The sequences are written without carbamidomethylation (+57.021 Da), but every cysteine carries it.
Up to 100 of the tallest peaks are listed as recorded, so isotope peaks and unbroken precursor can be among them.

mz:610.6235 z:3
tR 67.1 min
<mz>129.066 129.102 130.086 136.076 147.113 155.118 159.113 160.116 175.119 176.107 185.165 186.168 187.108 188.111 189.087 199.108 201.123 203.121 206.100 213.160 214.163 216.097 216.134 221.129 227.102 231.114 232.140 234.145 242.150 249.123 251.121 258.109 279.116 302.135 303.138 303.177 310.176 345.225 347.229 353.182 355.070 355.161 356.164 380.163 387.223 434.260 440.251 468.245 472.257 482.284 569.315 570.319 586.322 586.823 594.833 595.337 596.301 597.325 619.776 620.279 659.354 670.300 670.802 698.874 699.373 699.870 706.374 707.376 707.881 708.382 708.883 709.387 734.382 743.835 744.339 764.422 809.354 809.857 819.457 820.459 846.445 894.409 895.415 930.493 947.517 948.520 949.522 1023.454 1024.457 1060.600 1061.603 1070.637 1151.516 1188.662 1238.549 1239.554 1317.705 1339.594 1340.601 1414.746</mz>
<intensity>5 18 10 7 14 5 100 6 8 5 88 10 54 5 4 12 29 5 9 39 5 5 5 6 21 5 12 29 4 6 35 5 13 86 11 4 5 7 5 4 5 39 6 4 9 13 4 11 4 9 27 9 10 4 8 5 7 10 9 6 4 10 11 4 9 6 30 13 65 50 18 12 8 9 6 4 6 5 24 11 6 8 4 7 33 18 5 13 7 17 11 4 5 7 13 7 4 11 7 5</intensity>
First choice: LVMFTSQECHYSISK
Estimated confidence: 0.99
Modified residues: only the fixed ones | Elemental formula: C80H124N20O25S2 | Monoisotopic mass: 1828.8488 Da | Backbone bonds with an ion: 13 of 14 | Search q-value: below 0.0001 | Precursor neutral mass: 1828.849 Da | Order not shown by the fragments: L1-V2
Peak assignments:
129.102	y1-H2O
130.086	y1-NH3
136.076	imm Y
147.113	y1
185.165	a2
186.168	a2 iso1
213.160	b2
214.163	b2 iso1
216.134	y2-H2O
234.145	y2
347.229	y3
380.163	int(MFT)
434.260	y4
597.325	y5
619.776	y10²⁺
620.279	y10²⁺ iso1
670.300	y11²⁺
670.802	y11²⁺ iso1
734.382	y6
743.835	y12²⁺
744.339	y12²⁺ iso1
809.354	y13²⁺
809.857	y13²⁺ iso1
894.409	y7
895.415	y7 iso1
1023.454	y8
1024.457	y8 iso1
1151.516	y9
1238.549	y10
1239.554	y10 iso1
1339.594	y11
1340.601	y11 iso1
Likely co-fragmented peptide: SVDIPEQIQLHSHLGR (3+), giving y1 175.119, b2 187.108, y2 232.140, b3 302.135, y3 345.225, y4 482.284, y5 569.315, y6 706.374, y7 819.457, y8 947.517, y9 1060.600, y10 1188.662, y11 1317.705, y12 1414.746

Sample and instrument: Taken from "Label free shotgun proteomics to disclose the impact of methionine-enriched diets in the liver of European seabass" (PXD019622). The sample was taken from Dicentrarchus labrax. Recorded for this sample: material: liver; time: 85 days of feeding. The digest was prepared with trypsin. Mass spectrometer: Q Exactive.